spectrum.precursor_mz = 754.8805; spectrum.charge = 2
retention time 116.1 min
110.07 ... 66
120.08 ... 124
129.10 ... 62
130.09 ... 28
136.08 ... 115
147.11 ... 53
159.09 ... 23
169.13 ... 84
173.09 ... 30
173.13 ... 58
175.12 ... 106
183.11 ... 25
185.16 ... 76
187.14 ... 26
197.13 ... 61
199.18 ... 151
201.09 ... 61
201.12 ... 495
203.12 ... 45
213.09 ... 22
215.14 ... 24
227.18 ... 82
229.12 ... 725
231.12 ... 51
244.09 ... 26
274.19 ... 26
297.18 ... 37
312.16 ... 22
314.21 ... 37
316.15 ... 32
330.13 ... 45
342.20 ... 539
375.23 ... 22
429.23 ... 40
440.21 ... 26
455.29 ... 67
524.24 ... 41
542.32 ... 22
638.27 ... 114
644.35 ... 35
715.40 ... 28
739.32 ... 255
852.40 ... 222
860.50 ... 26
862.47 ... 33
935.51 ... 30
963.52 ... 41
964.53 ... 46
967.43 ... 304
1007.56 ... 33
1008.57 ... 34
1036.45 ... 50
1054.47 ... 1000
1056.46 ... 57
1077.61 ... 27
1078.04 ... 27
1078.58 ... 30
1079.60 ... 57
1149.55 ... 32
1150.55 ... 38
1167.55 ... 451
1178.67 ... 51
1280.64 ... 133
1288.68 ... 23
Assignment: DILLSDLTNC(mmts)TVR
Reliability: 0.99
Competing matches: none
Modifications: methylthio (MMTS) blocking on C10
Calculated monoisotopic mass: 1507.7375 Da
Error: +6.0 ppm
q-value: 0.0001
Protein match: Tubulin-specific chaperone C (Tbcc, M0R7S2)
Location: 199-211
Taxon: Rattus norvegicus
Observed mass: 1507.746 Da
Stretches of unproven order: D1-I2
Fragment assignments:
y1: 175.12
internal-LT-CO: 187.14
internal-LT-H2O: 197.13
internal-IL-CO: 199.18
a2: 201.12
internal-LT: 215.14
internal-IL: 227.18
b2: 229.12
y2: 274.19
a3: 314.21
internal-LSD: 316.15
b3: 342.20
y3: 375.23
internal-LLSD: 429.23
b4: 455.29
y4: 524.24
b5: 542.32
y5: 638.27
y6: 739.32
y7: 852.40
y8: 967.43
y9-H2O: 1036.45
y9: 1054.47
y10-H2O: 1149.55
y10-H2O isotope: 1150.55
y10: 1167.55
y11: 1280.64

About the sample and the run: The specimen is from Rattus norvegicus. Sample details: strain: BXH6 recombinant inbred; material: liver; genotype: Tuft1 nonsense mutant. The proteins were cleaved with trypsin. Recorded with HCD fragmentation (instrument: Orbitrap Exploris 480).